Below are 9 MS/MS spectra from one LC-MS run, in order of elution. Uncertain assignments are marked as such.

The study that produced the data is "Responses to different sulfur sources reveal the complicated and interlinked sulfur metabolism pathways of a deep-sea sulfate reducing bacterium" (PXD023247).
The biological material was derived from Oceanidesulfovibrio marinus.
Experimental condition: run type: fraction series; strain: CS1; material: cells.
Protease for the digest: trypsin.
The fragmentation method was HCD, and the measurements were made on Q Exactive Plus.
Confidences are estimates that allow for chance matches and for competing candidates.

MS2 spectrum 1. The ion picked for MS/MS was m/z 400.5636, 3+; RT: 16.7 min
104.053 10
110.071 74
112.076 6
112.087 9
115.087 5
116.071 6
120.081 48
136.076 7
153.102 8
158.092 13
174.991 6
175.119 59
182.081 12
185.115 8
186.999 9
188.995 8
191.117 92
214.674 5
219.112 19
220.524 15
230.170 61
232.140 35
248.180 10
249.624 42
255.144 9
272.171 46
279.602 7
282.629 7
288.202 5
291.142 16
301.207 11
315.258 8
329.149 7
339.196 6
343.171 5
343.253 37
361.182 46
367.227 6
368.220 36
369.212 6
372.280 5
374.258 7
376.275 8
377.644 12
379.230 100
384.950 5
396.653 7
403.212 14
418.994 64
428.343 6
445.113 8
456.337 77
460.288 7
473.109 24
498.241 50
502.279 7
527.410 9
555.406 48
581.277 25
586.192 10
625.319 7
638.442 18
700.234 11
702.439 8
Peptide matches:
1) [TMT6plex]-IIVM[Oxidation]HEGR (99%)
Share of listed intensity explained: 54%
Source protein: ABC transporter (DQK91_16805, A0A6P1ZCE5)
Peptide ends: one end was not made by the enzyme
Peak annotations: 104.053 (imm. M), 110.071 (imm. H), 112.087 (imm. R-NH3), 158.092 (y1-NH3), 175.119 (y1), 230.170 (intact tag), 232.140 (y2), 249.624 (y4++), 315.258 (a1), 343.171 (y3-H2O), 343.253 (b1), 361.182 (y3), 379.230 (precursor-CH4SO+++), 428.343 (a2), 456.337 (b2), 498.241 (y4), 527.410 (a3), 555.406 (b3), 581.277 (y5-CH4SO), 638.442 (b4-CH4SO), 702.439 (b4)

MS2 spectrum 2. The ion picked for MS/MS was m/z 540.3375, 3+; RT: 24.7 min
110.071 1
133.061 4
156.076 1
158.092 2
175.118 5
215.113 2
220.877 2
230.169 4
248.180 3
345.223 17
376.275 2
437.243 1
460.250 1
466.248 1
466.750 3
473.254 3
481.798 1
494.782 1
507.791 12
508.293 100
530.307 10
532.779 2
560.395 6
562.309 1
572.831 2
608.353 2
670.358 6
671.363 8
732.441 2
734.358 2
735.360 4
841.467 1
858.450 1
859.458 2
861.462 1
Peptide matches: none found

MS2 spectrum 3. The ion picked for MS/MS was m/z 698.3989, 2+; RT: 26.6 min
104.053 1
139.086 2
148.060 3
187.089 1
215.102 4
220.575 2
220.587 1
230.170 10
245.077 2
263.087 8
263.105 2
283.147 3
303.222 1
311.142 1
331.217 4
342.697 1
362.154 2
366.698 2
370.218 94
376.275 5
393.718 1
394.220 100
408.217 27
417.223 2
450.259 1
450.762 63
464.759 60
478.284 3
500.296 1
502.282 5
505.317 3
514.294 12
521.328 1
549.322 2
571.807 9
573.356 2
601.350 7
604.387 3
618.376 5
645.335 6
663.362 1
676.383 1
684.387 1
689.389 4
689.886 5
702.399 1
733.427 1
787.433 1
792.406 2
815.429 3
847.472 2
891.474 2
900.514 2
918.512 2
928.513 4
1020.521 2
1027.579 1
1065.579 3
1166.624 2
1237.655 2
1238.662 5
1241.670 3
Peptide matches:
1) [TMT6plex]-TFANEVEK[TMT6plex] (90%)
Share of listed intensity explained: 11%
Source protein: Rubrerythrin family protein (DQK91_17010, A0A6P1ZDZ5)
Peptide ends: one end was not made by the enzyme
Peak annotations: 230.170 (intact tag), 303.222 (a1), 331.217 (b1), 376.275 (y1), 478.284 (b2), 505.317 (y2), 521.328 (a3), 549.322 (b3), 604.387 (y3), 663.362 (b4), 689.389 (precursor-H2O++), 689.886 (precursor-NH3++), 733.427 (y4), 792.406 (b5), 847.472 (y5), 891.474 (b6), 918.512 (y6), 1020.521 (b7), 1065.579 (y7)

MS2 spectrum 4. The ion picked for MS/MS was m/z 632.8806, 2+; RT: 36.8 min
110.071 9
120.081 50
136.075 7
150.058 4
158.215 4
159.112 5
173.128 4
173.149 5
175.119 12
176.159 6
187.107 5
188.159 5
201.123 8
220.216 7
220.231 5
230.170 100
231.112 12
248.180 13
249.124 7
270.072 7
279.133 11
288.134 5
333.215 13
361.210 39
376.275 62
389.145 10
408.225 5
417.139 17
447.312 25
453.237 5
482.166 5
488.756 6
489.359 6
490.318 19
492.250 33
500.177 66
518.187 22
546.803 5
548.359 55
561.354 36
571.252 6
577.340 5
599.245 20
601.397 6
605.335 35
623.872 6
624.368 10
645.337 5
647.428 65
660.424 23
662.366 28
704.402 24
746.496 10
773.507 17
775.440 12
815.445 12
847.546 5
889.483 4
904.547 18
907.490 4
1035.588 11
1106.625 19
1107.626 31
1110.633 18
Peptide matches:
1) [TMT6plex]-MMLVANK[TMT6plex] (99%)
Share of listed intensity explained: 41%
Peptide ends: one end was not made by the enzyme
Peak annotations: 230.170 (intact tag), 333.215 (a1), 361.210 (b1), 376.275 (y1), 490.318 (y2), 492.250 (b2), 561.354 (y3), 577.340 (a3), 605.335 (b3), 623.872 (precursor-H2O++), 624.368 (precursor-NH3++), 660.424 (y4), 704.402 (b4), 773.507 (y5), 775.440 (b5), 889.483 (b6), 904.547 (y6)

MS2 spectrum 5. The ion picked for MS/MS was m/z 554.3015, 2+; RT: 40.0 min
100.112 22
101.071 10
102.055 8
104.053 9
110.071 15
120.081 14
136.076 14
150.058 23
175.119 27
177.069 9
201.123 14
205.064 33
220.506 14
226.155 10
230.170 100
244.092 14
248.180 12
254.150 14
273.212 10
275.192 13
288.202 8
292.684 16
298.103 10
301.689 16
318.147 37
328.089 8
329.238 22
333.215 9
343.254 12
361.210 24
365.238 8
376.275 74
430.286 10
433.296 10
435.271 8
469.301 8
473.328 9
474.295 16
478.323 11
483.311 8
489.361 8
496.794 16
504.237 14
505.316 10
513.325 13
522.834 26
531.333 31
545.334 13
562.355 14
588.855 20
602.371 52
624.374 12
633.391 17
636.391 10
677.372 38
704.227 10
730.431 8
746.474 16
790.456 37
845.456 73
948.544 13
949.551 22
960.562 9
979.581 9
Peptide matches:
1) [TMT6plex]-SLTAQDLM (95%)
Share of listed intensity explained: 28%
Peptide ends: one end was not made by the enzyme
Peak annotations: 101.071 (imm. Q), 104.053 (imm. M), 150.058 (y1), 230.170 (intact tag), 430.286 (b2), 513.325 (b3-H2O), 531.333 (b3), 602.371 (b4), 730.431 (b5), 845.456 (b6)

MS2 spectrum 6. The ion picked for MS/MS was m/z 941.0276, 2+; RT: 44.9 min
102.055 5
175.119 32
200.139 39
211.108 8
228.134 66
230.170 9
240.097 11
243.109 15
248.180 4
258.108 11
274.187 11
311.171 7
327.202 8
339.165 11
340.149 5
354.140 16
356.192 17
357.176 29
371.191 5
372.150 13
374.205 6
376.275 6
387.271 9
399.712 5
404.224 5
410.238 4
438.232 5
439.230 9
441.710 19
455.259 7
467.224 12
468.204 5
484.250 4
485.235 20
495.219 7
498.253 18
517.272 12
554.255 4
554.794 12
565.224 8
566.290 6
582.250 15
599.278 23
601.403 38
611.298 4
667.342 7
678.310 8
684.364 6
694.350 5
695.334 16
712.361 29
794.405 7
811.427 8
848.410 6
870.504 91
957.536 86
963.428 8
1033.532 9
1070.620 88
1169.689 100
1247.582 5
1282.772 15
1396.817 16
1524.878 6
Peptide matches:
1) NLEQNIVLSPGDTIIVR (99%)
Share of listed intensity explained: 82%
Source protein: Polysaccharide export protein (DQK91_20355, A0A6P1ZE79)
Peak annotations: 102.055 (imm. E), 175.119 (y1), 200.139 (a2), 211.108 (b2-NH3), 228.134 (b2), 240.097 (internal-EQ-H2O), 243.109 (internal-QN), 258.108 (internal-EQ), 274.187 (y2), 327.202 (internal-NIV), 339.165 (b3-H2O), 340.149 (b3-NH3), 354.140 (internal-EQN-H2O), 356.192 (internal-QNI), 357.176 (b3), 371.191 (internal-LEQ), 372.150 (internal-EQN), 387.271 (y3), 455.259 (internal-QNIV), 467.224 (b4-H2O), 468.204 (b4-NH3), 485.235 (b4), 582.250 (b5-NH3), 599.278 (b5), 601.403 (y5), 684.364 (a6), 694.350 (b6-H2O), 695.334 (b6-NH3), 712.361 (b6), 794.405 (b7-NH3), 811.427 (b7), 870.504 (y8), 957.536 (y9), 1070.620 (y10), 1169.689 (y11), 1282.772 (y12), 1396.817 (y13), 1524.878 (y14)

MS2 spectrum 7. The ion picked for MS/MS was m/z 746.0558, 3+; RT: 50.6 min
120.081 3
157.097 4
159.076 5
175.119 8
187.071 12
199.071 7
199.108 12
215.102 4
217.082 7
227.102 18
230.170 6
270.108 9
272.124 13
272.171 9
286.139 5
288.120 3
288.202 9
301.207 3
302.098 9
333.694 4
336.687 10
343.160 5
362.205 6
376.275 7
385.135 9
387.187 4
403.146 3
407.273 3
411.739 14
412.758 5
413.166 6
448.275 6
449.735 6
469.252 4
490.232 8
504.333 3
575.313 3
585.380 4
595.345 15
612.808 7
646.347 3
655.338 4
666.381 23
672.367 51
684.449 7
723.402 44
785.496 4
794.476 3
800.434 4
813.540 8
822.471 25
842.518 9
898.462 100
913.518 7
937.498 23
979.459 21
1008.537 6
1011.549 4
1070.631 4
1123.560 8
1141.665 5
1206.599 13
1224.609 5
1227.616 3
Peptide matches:
1) [TMT6plex]-AFFAGVDADTLPEPGTELR with an M+1 precursor (99%)
Share of listed intensity explained: 75%
Peak annotations: 120.081 (imm. F), 157.097 (internal-GV), 159.076 (internal-GT), 175.119 (y1), 187.071 (internal-DA), 199.071 (internal-DT-H2O), 199.108 (internal-PE-CO), 215.102 (internal-VD), 217.082 (internal-DT), 227.102 (internal-PE), 230.170 (intact tag), 270.108 (internal-ADT-H2O), 272.124 (internal-GVD), 286.139 (internal-VDA), 288.120 (internal-ADT), 288.202 (y2), 301.207 (b1), 302.098 (internal-DAD), 336.687 (y6++), 343.160 (internal-AGVD), 403.146 (internal-DADT), 448.275 (b2), 449.735 (y8++), 575.313 (y5), 595.345 (b3), 655.338 (y6-NH3), 666.381 (b4), 672.367 (y6), 723.402 (b5), 794.476 (a6), 822.471 (b6), 898.462 (y8), 937.498 (b7), 1008.537 (b8), 1011.549 (y9), 1123.560 (b9), 1206.599 (b10-H2O), 1224.609 (b10), 1227.616 (y11)

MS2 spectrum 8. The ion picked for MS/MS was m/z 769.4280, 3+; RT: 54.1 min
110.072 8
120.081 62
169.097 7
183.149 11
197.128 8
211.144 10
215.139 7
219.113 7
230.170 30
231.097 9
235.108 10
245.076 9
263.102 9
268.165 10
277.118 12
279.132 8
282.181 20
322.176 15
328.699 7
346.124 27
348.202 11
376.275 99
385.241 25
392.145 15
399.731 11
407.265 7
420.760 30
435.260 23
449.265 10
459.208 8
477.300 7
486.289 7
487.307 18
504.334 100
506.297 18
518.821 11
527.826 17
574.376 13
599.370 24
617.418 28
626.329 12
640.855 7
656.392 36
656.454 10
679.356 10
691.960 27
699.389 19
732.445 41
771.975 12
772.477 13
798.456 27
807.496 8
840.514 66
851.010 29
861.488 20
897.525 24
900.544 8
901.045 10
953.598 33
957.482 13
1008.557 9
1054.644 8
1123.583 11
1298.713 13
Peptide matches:
1) [TMT6plex]-AQGIGLALTEDFEDIQK[TMT6plex] (99%)
Share of listed intensity explained: 58%
Peptide ends: one end was not made by the enzyme
Peak annotations: 120.081 (imm. F), 197.128 (internal-LT-H2O), 215.139 (internal-LT), 230.170 (intact tag), 231.097 (internal-TE), 235.108 (internal-DF-CO), 245.076 (internal-ED), 263.102 (internal-DF), 277.118 (internal-FE), 346.124 (internal-TED), 376.275 (y1), 392.145 (internal-EDF), 459.208 (internal-LTED), 486.289 (b3), 487.307 (y2-NH3), 504.334 (y2), 599.370 (b4), 617.418 (y3), 656.392 (b5), 732.445 (y4), 840.514 (b7), 861.488 (y5), 953.598 (b8), 1008.557 (y6), 1054.644 (b9), 1123.583 (y7), 1298.713 (b11)

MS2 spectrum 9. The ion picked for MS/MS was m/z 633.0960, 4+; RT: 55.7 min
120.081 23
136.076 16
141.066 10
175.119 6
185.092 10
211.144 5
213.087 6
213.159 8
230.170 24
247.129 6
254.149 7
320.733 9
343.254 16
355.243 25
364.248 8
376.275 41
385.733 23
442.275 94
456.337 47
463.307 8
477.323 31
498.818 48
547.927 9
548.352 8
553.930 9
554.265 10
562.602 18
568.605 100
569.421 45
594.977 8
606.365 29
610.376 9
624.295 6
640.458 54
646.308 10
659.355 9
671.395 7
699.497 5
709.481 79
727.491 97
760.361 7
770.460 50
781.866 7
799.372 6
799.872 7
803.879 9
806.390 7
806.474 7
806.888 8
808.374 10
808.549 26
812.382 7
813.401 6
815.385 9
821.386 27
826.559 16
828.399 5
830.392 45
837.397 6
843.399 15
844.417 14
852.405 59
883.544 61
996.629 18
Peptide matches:
1) [TMT6plex]-LIIASVPSLDTSVC[Carbamidomethyl]SIETK[TMT6plex] with a calcium ion in place of two protons (+37.947 Da) (unlocalised) (85%)
Peak annotations: 185.092 (internal-PS), 230.170 (intact tag), 343.254 (b1), 376.275 (y1), 456.337 (b2), 477.323 (y2), 569.421 (b3), 606.365 (y3), 640.458 (b4), 699.497 (a5), 709.481 (b5-H2O), 727.491 (b5), 760.361 (y11++), 803.879 (y12++), 806.474 (y5), 808.549 (b6-H2O), 826.559 (b6), 843.399 (y13-H2O++), 852.405 (y13++)